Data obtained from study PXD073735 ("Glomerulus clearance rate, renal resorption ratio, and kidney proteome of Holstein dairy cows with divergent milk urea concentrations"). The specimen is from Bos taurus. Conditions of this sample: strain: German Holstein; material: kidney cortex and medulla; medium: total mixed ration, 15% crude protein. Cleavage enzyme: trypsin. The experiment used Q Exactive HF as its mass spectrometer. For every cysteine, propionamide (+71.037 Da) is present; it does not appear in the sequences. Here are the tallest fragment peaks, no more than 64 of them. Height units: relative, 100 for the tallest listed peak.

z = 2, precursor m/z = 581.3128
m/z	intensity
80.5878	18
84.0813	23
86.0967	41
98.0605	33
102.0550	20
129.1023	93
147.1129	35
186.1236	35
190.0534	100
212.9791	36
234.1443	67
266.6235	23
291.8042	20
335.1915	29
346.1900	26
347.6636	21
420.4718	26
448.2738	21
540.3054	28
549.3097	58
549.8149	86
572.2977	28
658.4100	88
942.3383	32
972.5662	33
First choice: (ac)-M(ox)EGKPLLTSK
Probability correct: 0.99
Chemical formula: C50H88N12O17S
Backbone bonds with an ion: 6 of 9
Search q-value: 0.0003
Source protein: Proteasome assembly chaperone 3 (PSMG3, Q2NKS3)
Taxon: Bos taurus
Peaks accounted for:
  147.11 y1+
  234.14 y2+
  335.19 y3+
  448.27 y4+
  658.41 y6+
  972.57 y9+
  190.05 b1+
  129.10 y1-H2O+
  549.31 precursor-CH4SO++
  572.30 precursor-H2O++
  186.12 internal GK
  84.08 imm. K-NH3
  86.10 imm. L/I
  102.06 imm. E